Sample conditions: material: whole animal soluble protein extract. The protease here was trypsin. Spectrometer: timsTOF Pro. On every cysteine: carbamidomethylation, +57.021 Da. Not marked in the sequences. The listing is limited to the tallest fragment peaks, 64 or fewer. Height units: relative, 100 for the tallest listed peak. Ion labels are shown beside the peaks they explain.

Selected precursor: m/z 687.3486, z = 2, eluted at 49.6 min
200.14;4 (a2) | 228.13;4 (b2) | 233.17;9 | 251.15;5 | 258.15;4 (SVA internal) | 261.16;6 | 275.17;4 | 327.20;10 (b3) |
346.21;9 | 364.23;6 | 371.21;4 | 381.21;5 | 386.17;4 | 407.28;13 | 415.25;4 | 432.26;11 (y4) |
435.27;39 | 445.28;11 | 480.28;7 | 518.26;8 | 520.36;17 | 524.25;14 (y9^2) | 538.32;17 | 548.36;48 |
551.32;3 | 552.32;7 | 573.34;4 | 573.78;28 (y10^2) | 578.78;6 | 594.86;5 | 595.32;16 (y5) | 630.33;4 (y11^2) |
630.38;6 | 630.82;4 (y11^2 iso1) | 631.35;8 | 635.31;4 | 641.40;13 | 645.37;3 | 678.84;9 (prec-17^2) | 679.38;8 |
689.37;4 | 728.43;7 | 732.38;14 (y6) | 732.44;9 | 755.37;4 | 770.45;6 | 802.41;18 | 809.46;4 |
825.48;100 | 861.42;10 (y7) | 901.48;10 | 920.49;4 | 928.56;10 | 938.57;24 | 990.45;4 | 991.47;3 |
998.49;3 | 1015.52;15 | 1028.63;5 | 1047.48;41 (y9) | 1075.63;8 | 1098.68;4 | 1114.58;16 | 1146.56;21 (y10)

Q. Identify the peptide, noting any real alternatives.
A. NIVGEEHYSVAR
How sure: secure, 99%

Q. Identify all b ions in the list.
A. b2 and b3.

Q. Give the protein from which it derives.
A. ATP synthase subunit beta (EDS130_LOCUS9591, A0A813ZAF3, Adineta ricciae), residues 428 to 439; the same sequence is also encoded elsewhere (other genes: 7).

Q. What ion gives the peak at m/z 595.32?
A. m/z 595.32 is identified as y5, representing the last 5 residues (YSVAR), charge 1+.